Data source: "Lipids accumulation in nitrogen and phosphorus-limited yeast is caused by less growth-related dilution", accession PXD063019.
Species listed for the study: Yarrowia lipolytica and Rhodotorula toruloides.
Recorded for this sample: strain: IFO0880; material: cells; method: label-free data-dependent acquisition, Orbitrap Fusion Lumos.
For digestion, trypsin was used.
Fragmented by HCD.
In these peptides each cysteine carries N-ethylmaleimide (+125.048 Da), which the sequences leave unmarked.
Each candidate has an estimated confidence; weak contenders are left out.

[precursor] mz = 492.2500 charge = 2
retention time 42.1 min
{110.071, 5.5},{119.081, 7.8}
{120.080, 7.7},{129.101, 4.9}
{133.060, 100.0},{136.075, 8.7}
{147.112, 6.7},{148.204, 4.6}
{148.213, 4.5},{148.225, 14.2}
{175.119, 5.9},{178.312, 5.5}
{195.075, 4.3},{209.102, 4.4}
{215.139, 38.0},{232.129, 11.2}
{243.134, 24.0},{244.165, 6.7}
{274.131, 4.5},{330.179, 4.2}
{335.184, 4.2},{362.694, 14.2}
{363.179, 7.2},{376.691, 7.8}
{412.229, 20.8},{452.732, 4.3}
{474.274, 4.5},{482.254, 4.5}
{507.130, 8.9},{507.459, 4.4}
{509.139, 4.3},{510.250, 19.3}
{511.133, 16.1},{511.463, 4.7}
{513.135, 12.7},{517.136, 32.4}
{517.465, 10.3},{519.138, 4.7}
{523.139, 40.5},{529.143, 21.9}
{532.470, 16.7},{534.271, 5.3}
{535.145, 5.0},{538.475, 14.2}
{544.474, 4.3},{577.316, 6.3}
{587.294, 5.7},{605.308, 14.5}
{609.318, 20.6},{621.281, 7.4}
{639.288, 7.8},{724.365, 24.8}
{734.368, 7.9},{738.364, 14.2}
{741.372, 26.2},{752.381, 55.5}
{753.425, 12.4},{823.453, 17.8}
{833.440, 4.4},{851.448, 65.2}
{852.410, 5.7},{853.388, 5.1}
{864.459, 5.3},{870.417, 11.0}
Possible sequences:
1. LEGPHAFVN 0.99
Formula: C45H66N12O13
Precursor mass error: -1.8 ppm
Bonds covered: 7 of 8
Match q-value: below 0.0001
Precursor neutral mass: 982.485 Da
Termini: one end was not made by the enzyme
Explained peaks:
133.06 y1
232.13 y2
587.29 y5
741.37 y7
870.42 y8
243.13 b2
534.27 b5
605.31 b6
752.38 b7
376.69 b7²⁺
851.45 b8
852.41 y8-H2O
853.39 y8-NH3
734.37 b7-H2O
833.44 b8-H2O
215.14 a2
577.32 a6
823.45 a8
209.10 internal HA
363.18 internal GPHA
110.07 immonium H
120.08 immonium F